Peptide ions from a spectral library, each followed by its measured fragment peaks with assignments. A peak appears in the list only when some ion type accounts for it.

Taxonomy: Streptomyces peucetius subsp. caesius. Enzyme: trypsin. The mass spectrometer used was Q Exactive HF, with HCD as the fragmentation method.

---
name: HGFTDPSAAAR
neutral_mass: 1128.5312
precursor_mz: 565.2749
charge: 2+
moz: [110.072, 112.087, 115.087, 120.081, 143.082, 157.109, 158.093, 167.094, 175.119, 189.087, 195.088, 217.083, 324.146, 327.168, 342.156, 540.221, 555.288, 556.271, 558.235, 572.316, 687.341, 788.395, 935.460, 992.477]
intensity: [100, 5, 7, 6, 6, 3, 6, 11, 29, 2, 49, 3, 15, 3, 7, 4, 5, 5, 11, 89, 3, 10, 10, 18]
ion: ["immonium H", "immonium R-NH3", "internal-AA-CO", "immonium F", "internal-AA", "y1-H2O", "y1-NH3", "a2", "y1", "internal-TD-CO", "b2", "internal-TD", "b3-H2O", "internal-PSAA", "b3", "b5-H2O", "y6-NH3", "precursor-H2O^2+", "b5", "y6", "y7", "y8", "y9", "y10"]
Confidence: very strong